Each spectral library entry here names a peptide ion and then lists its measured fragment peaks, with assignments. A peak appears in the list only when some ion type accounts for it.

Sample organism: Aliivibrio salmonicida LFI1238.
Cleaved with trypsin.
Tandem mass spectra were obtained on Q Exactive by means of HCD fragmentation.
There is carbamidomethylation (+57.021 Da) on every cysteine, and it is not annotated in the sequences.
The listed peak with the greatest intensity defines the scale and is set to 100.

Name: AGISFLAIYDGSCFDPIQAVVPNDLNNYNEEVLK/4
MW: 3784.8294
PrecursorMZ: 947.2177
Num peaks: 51
260.197 29 y2
261.159 6 int FL
299.171 42 int QAV
311.172 7 b4-H2O
326.171 7 int DPI
327.130 95 int PND
329.183 12 b4
332.197 6 int FLA
339.203 58 int PIQ
348.192 21 int ISF
359.266 15 y3
373.136 7 int NEE
398.241 15 int QAVV
410.240 53 int PIQA
419.230 20 int SFLA
423.134 14 int CFD
426.198 16 int VPND
440.215 14 int PNDL
454.231 14 int DPIQ
458.241 21 b5-H2O
476.251 21 b5
488.310 16 y4
509.309 34 int PIQAV
554.258 18 int PNDLN
561.340 7 a6
571.324 18 b6-H2O
589.335 26 b6
608.378 35 int PIQAVV
617.354 12 y5
632.379 18 a7
642.361 33 b7-H2O
660.373 51 b7
731.395 39 y6
745.456 7 a8
755.450 12 b8-H2O
772.866 25 y13-NH3++
773.456 29 b8
781.378 68 y13++
830.910 7 y14++
894.453 34 y7
991.473 6 y8-NH3
1008.499 32 y8
1105.524 14 y9-NH3
1122.543 68 y9
1235.630 18 y10
1350.655 13 y11
1544.720 26 y13-NH3
1561.748 100 y13
1617.736 12 b15
1618.727 17 b15 iso1
1660.820 13 y14
Confidence in the match: 99%

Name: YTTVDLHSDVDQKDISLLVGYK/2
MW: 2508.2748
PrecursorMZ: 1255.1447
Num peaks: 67
173.128 20 int TV-CO
201.123 28 int TV
225.098 9 int HS
237.123 13 a2
247.108 18 b2-H2O
251.150 15 int LH
265.118 15 b2
292.165 7 y2-H2O
296.197 10 int ISL-H2O
298.139 10 int TVD-H2O
310.176 23 y2
314.207 12 int ISL
316.150 25 int TVD
338.183 6 int LHS
340.125 7 int HSD
348.155 40 b3-H2O
366.177 7 int DLH
367.197 100 y3
417.199 8 int TTVD
429.236 6 int TVDL
439.193 6 int HSDV
447.223 9 b4-H2O
453.209 9 int DLHS
466.266 76 y4
562.251 9 b5-H2O
579.350 43 y5
580.261 18 b5
675.333 12 b6-H2O
692.434 18 y6
693.348 7 b6
779.465 34 y7
802.409 25 a7
809.371 9 b14++
809.874 11 b14++ iso1
812.392 13 b7-H2O
830.404 36 b7
892.549 30 y8
899.417 6 b8-H2O
908.974 23 y16++
917.435 15 b8
965.518 22 y17++
1007.578 20 y9
1023.026 12 y18++
1032.462 26 b9
1072.557 9 y19++
1123.090 8 y20++
1131.531 22 b10
1135.674 10 y10
1228.538 7 b11-H2O
1246.141 20 parent-H2O++
1246.561 29 b11
1263.730 25 y11
1374.616 20 b12
1378.758 18 y12
1477.824 17 y13
1502.711 7 b13
1592.855 15 y14
1593.857 16 y14 iso1
1599.727 7 b14-H2O
1617.738 18 b14
1679.884 45 y15
1730.821 13 b15
1816.945 27 y16
1913.923 6 b17-NH3
2044.029 10 b18
2045.036 17 y18
2143.090 9 b19
Confidence in the match: 99%

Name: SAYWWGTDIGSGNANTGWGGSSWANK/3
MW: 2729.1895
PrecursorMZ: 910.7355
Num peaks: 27
244.129 15 y2-NH3
256.093 13 int GTD-H2O
261.156 47 y2
274.103 12 int GTD
286.139 20 int DIG
315.166 9 y3-NH3
322.140 55 b3
327.145 8 int WGT-H2O
332.193 47 y3
345.156 8 int WGT
460.183 18 int WGTD
480.224 18 a4
490.207 8 b4-H2O
508.219 33 b4
518.272 21 y4
588.281 10 y5-NH3
605.304 18 y5
692.336 10 y6
694.298 11 b5
749.357 28 y7
806.379 100 y8
992.459 29 y9
1049.479 46 y10
1150.526 18 y11
1247.553 8 y12-NH3
1264.571 15 y12
1265.572 16 y12 iso1
Confidence in the match: 99%

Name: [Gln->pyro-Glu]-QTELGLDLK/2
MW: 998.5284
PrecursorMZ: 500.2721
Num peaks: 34
74.061 3 T immonium
84.045 10 a1
84.081 8 K-NH3 immonium
86.097 100 L/I immonium
88.040 1 D immonium
101.071 3 Q immonium
102.055 40 E immonium
129.102 12 y1-H2O
130.086 8 y1-NH3
143.118 4 int LG-CO
147.113 19 y1
171.113 6 int LG
185.092 8 a2
195.076 9 b2-H2O
201.124 4 int LD-CO
213.087 9 b2
215.139 2 int EL-CO
225.123 2 int EL-H2O
229.118 2 int LD
242.186 3 y2-H2O
243.134 3 int EL
260.197 25 y2
286.140 15 int GLD
314.134 1 a3
324.119 10 b3-H2O
342.129 10 b3
375.223 11 y3
399.223 3 int LGLD
427.218 2 a4
455.213 2 b4
488.307 3 y4
512.234 1 b5
545.329 28 y5
658.413 5 y6
Confidence in the match: 99%